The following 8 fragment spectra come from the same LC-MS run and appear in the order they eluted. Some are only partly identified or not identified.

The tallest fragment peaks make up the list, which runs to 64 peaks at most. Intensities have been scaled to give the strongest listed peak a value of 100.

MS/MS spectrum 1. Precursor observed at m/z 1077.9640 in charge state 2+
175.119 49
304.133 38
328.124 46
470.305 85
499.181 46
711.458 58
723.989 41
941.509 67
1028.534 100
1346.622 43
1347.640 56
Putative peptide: EQSGDYEC(cam)SASN(deam)DVAAPVVR (0.85)
Error: -1.7 ppm | Explained intensity: 71% | Backbone bonds with an ion: 6 of 19
Labelled peaks: 175.119 [y1+] | 470.305 [y4+] | 499.181 [b5-H2O+] | 711.458 [y7+] | 941.509 [y9+] | 1028.534 [y10+] | 1346.622 [y13+]

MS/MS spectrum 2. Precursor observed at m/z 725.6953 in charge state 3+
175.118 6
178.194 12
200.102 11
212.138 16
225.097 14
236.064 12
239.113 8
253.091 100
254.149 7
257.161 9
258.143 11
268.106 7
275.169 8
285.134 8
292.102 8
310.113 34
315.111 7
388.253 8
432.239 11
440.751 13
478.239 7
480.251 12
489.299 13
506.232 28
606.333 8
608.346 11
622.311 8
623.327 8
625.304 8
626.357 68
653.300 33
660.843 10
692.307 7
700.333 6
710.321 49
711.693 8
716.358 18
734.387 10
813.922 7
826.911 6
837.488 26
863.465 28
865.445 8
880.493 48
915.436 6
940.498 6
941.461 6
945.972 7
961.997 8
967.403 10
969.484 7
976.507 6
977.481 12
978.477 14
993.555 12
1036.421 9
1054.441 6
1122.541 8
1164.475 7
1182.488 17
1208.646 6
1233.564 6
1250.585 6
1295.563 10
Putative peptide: DHGPVFGPC(cam)SQLPRHTLQ(deam)K (0.80); alternatively DHGPVFGPC(cam)SQ(deam)LPRHTLQK (0.10)
Labelled peaks for the leading candidate: 225.097 [a2+] | 239.113 [internal HT] | 253.091 [b2+] | 254.149 [internal GPV] | 258.143 [y2-H2O+] | 292.102 [b3-H2O+] | 310.113 [b3+] | 315.111 [internal GPC(cam)] | 432.239 [y7-NH3++] | 440.751 [y7++] | 478.239 [a5+] | 506.232 [b5+] | 625.304 [a6+] | 653.300 [b6+] | 692.307 [b7-H2O+] | 710.321 [b7+] | 734.387 [internal PRHTLQ(deam)] | 826.911 [y14-NH3++] | 863.465 [y7-NH3+] | 880.493 [y7+] | 941.461 [b17-H2O++] | 961.997 [y17++] | 967.403 [b9+] | 1036.421 [b10-H2O+] | 1054.441 [b10+] | 1164.475 [b11-H2O+] | 1182.488 [b11+]

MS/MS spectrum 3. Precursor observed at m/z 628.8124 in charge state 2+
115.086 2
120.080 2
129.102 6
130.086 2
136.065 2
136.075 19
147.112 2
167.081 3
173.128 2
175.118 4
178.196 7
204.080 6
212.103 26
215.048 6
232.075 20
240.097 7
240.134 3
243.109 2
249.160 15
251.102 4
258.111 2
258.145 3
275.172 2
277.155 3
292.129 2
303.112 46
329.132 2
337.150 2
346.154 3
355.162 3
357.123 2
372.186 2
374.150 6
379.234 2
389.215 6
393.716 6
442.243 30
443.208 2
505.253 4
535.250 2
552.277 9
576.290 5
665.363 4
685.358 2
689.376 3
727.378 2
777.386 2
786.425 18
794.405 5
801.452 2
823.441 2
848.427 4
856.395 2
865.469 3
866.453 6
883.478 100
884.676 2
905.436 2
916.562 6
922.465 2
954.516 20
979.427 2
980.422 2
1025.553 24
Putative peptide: AC(cam)AAPPLAGWSR (0.99)
Error: -2.3 ppm | Explained intensity: 62% | Backbone bonds with an ion: 8 of 11 | Specificity: one end was not made by the enzyme
Labelled peaks: 175.118 [y1+] | 204.080 [a2+] | 232.075 [b2+] | 240.134 [internal AAP] | 303.112 [b3+] | 346.154 [a4+] | 374.150 [b4+] | 379.234 [internal APPL] | 393.716 [y7++] | 442.243 [y8++] | 505.253 [y4+] | 576.290 [y5+] | 689.376 [y6+] | 786.425 [y7+] | 865.469 [y8-H2O+] | 866.453 [y8-NH3+] | 883.478 [y8+] | 954.516 [y9+] | 1025.553 [y10+]

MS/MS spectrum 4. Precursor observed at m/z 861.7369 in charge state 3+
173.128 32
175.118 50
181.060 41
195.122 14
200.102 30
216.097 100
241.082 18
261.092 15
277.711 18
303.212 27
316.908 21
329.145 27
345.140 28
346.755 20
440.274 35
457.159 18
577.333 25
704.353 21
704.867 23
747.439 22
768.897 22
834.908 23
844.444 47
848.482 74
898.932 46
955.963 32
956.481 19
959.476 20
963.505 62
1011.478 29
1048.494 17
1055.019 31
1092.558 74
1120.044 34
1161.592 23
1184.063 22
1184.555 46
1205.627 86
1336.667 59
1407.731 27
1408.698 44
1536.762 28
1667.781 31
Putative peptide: SQEEAQLEMEAMLEDTGLHHKR isolated at M+1 (0.99)
Explained intensity: 68% | Backbone bonds with an ion: 17 of 21
Labelled peaks: 175.118 [y1+] | 200.102 [internal AQ] | 216.097 [b2+] | 261.092 [internal EM] | 303.212 [y2+] | 329.145 [internal EAQ] | 345.140 [b3+] | 440.274 [y3+] | 457.159 [b4-NH3+] | 577.333 [y4+] | 704.353 [y12++] | 747.439 [y6+] | 768.897 [y13++] | 848.482 [y7+] | 898.932 [y15++] | 963.505 [y8+] | 1055.019 [y18++] | 1092.558 [y9+] | 1184.063 [y20++] | 1184.555 [y20++ M+1] | 1205.627 [y10+] | 1336.667 [y11+] | 1407.731 [y12+] | 1536.762 [y13+] | 1667.781 [y14+]

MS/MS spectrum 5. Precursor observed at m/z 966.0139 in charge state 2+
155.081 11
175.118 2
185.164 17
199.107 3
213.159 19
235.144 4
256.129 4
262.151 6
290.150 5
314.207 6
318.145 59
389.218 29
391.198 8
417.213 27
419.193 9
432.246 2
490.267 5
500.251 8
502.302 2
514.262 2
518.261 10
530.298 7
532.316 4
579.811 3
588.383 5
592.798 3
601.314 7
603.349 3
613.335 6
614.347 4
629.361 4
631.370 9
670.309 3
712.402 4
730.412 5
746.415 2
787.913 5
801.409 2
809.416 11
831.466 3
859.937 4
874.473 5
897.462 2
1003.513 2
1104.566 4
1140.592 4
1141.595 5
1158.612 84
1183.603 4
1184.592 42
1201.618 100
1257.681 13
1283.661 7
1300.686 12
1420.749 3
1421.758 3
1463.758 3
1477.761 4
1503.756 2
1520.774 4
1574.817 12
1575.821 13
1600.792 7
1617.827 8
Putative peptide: LVTPGYVPTEQDVLR(cit)SR (0.90)
Error: -1.4 ppm | Explained intensity: 61% | Backbone bonds with an ion: 13 of 16
Labelled peaks: 155.081 [internal PG] | 175.118 [y1+] | 185.164 [a2+] | 199.107 [internal TP] | 213.159 [b2+] | 256.129 [internal TPG] | 262.151 [y2+] | 314.207 [b3+] | 318.145 [internal PGY] | 417.213 [internal PGYV] | 419.193 [internal TPGY] | 514.262 [internal PGYVP] | 532.316 [y4+] | 592.798 [y10-NH3++] | 601.314 [y10++] | 613.335 [b6-H2O+] | 670.309 [internal PTEQDV] | 712.402 [b7-H2O+] | 730.412 [b7+] | 746.415 [y6+] | 809.416 [y14++] | 859.937 [y15++] | 874.473 [y7+] | 1003.513 [y8+] | 1104.566 [y9+] | 1183.603 [y10-H2O+] | 1184.592 [y10-NH3+] | 1201.618 [y10+] | 1283.661 [y11-NH3+] | 1300.686 [y11+] | 1463.758 [y12+] | 1503.756 [y13-NH3+] | 1520.774 [y13+] | 1600.792 [y14-NH3+] | 1617.827 [y14+]

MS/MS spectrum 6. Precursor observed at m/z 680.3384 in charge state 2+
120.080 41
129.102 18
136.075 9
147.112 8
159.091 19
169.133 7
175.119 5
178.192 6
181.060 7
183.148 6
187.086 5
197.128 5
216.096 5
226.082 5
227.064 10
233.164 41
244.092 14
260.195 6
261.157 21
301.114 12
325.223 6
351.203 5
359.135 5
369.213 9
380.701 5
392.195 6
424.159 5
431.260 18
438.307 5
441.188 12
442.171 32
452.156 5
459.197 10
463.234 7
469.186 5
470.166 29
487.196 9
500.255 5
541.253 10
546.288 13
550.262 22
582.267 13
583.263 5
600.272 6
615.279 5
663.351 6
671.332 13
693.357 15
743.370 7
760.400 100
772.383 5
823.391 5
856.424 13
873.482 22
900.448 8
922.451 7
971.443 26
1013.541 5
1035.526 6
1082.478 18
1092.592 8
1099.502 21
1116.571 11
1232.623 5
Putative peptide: QN(deam)GWLPISAMNK (0.98)
Error: -2.2 ppm | Explained intensity: 53% | Backbone bonds with an ion: 10 of 11
Labelled peaks: 129.102 [y1-H2O+] | 147.112 [y1+] | 159.091 [immonium W] | 216.096 [a2+] | 226.082 [b2-H2O+] | 227.064 [b2-NH3+] | 244.092 [b2+] | 261.157 [y2+] | 301.114 [b3+] | 359.135 [internal N(deam)GW] | 369.213 [internal PISA] | 380.701 [y7++] | 392.195 [y3+] | 459.197 [a4+] | 463.234 [y4+] | 469.186 [b4-H2O+] | 470.166 [b4-NH3+] | 487.196 [b4+] | 500.255 [internal PISAM] | 550.262 [y5+] | 582.267 [b5-H2O+] | 583.263 [b5-NH3+] | 600.272 [b5+] | 663.351 [y6+] | 671.332 [p-H2O++] | 743.370 [y7-NH3+] | 760.400 [y7+] | 873.482 [y8+] | 1082.478 [b10-NH3+] | 1116.571 [y10+]

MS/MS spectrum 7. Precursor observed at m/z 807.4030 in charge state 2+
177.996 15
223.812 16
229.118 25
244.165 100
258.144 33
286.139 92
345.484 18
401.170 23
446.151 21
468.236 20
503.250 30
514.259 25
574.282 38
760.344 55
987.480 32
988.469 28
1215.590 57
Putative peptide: DGLLDLNIAN(deam)AGSDPK (0.98)
Error: -1.8 ppm | Explained intensity: 78% | Backbone bonds with an ion: 8 of 15
Labelled peaks: 229.118 [internal LD] | 244.165 [y2+] | 258.144 [a3+] | 286.139 [b3+] | 503.250 [y5+] | 514.259 [b5+] | 574.282 [y6+] | 760.344 [y8+] | 987.480 [y10+] | 1215.590 [y12+]

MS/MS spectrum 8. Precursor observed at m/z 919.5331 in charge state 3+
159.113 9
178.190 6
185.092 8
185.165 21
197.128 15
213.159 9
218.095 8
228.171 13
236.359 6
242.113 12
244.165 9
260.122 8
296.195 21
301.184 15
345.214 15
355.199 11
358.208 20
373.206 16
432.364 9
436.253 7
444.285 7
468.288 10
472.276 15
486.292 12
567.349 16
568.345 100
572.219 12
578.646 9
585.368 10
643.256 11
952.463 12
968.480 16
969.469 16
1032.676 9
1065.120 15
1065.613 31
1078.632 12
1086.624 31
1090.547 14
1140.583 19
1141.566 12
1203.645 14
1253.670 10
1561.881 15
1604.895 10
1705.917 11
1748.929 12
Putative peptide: LVTTGIPVVKPRQ(deam)LIATDDAVPLGPGK (0.90)
Error: -2.6 ppm | Explained intensity: 52% | Backbone bonds with an ion: 9 of 26
Labelled peaks: 185.165 [a2+] | 197.128 [internal PV] | 213.159 [b2+] | 228.171 [internal VK] | 242.113 [internal TTG-H2O] | 260.122 [internal TTG] | 296.195 [b3-H2O+] | 301.184 [y3+] | 358.208 [y4+] | 373.206 [internal TTGI] | 472.276 [b5+] | 567.349 [b6-H2O+] | 568.345 [y6+] | 585.368 [b6+] | 1086.624 [y21++] | 1140.583 [y12+] | 1253.670 [y13+] | 1748.929 [y17+]

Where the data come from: Origin (species): Homo sapiens. The sample: material: retinal pigment epithelium, organelle-enriched fraction; clinical group: early AMD (Minnesota Grading System stage 2). The peptides come from proteins digested with trypsin. The data come from Orbitrap Fusion Lumos.